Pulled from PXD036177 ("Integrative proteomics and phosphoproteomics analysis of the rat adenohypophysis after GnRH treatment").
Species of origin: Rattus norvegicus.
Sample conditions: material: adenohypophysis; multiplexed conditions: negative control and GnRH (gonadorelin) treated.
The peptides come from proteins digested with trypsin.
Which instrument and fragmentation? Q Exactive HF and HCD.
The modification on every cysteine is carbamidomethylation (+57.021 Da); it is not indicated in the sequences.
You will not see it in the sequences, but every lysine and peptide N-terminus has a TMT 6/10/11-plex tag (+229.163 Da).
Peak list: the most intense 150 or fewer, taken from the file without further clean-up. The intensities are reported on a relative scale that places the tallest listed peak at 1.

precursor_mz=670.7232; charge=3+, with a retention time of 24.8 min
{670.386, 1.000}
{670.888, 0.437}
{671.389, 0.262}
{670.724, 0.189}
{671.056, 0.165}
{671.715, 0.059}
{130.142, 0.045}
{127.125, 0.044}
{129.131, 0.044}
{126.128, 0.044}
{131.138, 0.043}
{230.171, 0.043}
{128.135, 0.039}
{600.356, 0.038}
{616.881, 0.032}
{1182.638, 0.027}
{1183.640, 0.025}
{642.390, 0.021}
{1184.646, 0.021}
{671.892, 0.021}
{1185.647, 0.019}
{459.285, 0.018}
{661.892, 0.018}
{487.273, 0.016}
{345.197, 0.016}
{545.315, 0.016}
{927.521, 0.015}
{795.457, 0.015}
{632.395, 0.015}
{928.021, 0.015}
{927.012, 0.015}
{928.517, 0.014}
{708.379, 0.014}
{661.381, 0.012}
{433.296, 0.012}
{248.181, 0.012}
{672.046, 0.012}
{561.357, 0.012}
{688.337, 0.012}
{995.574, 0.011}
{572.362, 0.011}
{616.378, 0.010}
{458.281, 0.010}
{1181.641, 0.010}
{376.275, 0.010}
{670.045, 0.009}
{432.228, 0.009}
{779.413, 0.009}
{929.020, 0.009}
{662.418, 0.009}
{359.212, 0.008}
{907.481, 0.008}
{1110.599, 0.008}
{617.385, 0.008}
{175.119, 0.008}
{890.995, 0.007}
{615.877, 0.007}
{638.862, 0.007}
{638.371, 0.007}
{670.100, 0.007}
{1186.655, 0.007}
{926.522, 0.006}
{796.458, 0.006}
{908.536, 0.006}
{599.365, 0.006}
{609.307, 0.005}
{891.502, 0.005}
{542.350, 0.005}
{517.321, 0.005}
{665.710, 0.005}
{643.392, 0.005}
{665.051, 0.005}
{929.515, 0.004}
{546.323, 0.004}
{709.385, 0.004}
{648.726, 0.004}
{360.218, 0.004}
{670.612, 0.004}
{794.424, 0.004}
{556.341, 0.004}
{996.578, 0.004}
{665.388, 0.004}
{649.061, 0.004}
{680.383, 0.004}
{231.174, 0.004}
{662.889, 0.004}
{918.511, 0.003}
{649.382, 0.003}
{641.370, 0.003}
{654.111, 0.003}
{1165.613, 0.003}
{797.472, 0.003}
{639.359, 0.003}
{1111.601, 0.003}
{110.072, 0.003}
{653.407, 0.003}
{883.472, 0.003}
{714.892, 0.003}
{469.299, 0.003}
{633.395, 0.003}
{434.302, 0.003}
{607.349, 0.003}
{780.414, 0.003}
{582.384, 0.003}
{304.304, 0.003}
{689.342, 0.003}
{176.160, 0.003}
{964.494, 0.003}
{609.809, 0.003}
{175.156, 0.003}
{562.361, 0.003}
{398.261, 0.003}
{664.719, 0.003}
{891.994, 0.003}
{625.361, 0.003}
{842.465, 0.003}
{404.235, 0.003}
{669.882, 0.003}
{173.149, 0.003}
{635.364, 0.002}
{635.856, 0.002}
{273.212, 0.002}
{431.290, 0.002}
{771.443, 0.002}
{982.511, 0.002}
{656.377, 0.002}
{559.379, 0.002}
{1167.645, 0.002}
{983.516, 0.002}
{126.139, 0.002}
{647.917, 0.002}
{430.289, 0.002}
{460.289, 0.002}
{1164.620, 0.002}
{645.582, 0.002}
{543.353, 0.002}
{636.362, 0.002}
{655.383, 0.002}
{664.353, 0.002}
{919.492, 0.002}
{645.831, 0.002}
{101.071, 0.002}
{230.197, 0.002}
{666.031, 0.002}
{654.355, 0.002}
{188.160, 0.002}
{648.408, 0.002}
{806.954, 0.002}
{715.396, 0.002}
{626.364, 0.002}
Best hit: PAALASGPAKPGGTGGSR, probability 90%
Molecular formula: C81[13C]8H150N24[15N]2O26
Calculated monoisotopic mass: 2009.1424 Da
Mass error: +2.7 ppm
Share of listed intensity explained: 30%
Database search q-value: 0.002
Taxon: Rattus norvegicus
Assigned peaks:
175.119  y1
688.337  y8
607.349  y11 2+
635.856  y12 2+
714.892  y14 2+
771.443  y15 2+
806.954  y16 2+
842.465  y17 2+
398.261  b2
469.299  b3
582.384  b4
797.472  b7
918.511  b17 2+
664.719  precursor-H2O 3+
665.051  precursor-NH3 3+
670.724  precursor 3+
230.171  tag ion
126.128  tag reporter
127.125  tag reporter
128.135  tag reporter
129.131  tag reporter
130.142  tag reporter
131.138  tag reporter
231.174  tag ion iso1
636.362  y12 2+ iso1
665.388  precursor-NH3 3+ iso1
671.056  precursor 3+ iso1
671.389  precursor 3+ iso2
689.342  y8 iso1
715.396  y14 2+ iso1